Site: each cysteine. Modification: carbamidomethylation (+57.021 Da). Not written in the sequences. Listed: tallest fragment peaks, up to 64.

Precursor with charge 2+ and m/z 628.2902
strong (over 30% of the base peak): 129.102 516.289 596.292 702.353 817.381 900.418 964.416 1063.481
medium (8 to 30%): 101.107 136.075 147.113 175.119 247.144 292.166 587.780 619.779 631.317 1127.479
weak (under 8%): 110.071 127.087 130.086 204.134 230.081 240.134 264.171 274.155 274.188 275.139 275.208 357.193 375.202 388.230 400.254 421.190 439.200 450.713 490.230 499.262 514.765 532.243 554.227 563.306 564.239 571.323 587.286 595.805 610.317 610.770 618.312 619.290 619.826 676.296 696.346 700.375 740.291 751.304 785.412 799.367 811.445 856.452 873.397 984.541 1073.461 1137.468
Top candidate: KYM[Oxidation]DADQNVR (0.99)
Formula: C51H82N16O19S
Theoretical neutral mass: 1254.5663 Da
Precursor error: -0.3 ppm
Bond coverage: 9 of 9
Precursor neutral mass: 1254.566 Da
Ion assignments: a1+ 101.107, Imm-Y 136.075, y1+ 175.119, a2+ 264.171, b2-H2O+ 274.155, y2+ 274.188, b2-NH3+ 275.139, b2+ 292.166, b3-CH4SO+ 375.202, y3+ 388.230, b3-H2O+ 421.190, b3+ 439.200, b4-CH4SO+ 490.230, y4-NH3+ 499.262, y4+ 516.289, y9-CH4SO++ 532.243, b4+ 554.227, y9++ 564.239, precursor-CH4SO++ 596.292, precursor-H2O++ 619.290, precursor-NH3++ 619.779, y5+ 631.317, b6-CH4SO+ 676.296, y6+ 702.353, b6+ 740.291, y7-H2O+ 799.367, y7+ 817.381, y8-CH4SO+ 900.418, y8+ 964.416, y9-CH4SO+ 1063.481, y9+ 1127.479

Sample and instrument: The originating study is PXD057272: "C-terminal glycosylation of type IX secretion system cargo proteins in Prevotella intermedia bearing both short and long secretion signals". The specimen is from Prevotella intermedia ATCC 25611 = DSM 20706. The sample: strain: ATCC 25611; medium: brain-heart infusion and tryptic soy broth with hemin, vitamin K and cysteine; time: 24 h growth. Digestion of the proteins employed trypsin. Instrument = Orbitrap Fusion Lumos.